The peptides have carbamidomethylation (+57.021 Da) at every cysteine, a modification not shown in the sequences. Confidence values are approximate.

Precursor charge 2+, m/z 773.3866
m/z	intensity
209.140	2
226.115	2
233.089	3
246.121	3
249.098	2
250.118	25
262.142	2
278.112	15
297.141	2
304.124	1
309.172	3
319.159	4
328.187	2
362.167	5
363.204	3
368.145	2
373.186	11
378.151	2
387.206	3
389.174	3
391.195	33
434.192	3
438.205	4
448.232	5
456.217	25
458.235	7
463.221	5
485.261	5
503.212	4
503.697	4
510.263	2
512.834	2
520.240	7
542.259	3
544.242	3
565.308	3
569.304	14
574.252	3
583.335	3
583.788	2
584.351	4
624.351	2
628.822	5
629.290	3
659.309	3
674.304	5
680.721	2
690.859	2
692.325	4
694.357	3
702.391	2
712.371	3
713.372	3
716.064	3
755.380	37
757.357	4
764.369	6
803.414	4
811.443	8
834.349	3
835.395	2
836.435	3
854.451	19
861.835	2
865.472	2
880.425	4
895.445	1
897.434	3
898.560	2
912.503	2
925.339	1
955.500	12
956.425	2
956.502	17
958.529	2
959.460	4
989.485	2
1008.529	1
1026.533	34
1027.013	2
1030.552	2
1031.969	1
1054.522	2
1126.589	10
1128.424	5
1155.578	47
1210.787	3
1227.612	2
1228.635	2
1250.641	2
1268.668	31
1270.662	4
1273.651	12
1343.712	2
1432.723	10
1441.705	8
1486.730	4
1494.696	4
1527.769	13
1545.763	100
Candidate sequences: {"NYLEATVWIHGDK": "near certain"}
Modified residues: none
Mass error: -2.4 ppm
Share of listed intensity explained: 63%
Bond coverage: 10 of 12
From protein: Exosome complex exonuclease RRP44 (Dis3, Q9CSH3)
Location: 257-269
Measured neutral mass: 1544.759 Da
Labelled peaks:
250.12	a2
262.14	y2
278.11	b2
319.16	y3
363.20	a3
373.19	b3-H2O
391.20	b3
438.21	y4-H2O
456.22	y4
503.21	b4-NH3
520.24	b4
569.30	y5
574.25	b5-NH3
674.30	b6-H2O
692.33	b6
755.38	y6
836.44	y7-H2O
854.45	y7
955.50	y8
959.46	b8-H2O
1008.53	y9-H2O
1026.53	y9
1155.58	y10
1227.61	b10
1250.64	y11-H2O
1268.67	y11
1545.76	precursor

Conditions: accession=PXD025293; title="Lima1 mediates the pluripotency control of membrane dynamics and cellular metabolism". Species sampled: Mus musculus. Proteins were digested with trypsin. The spectra were recorded on timsTOF Pro. Where isotope peaks gave a fragment's charge, it was converted to its singly charged m/z.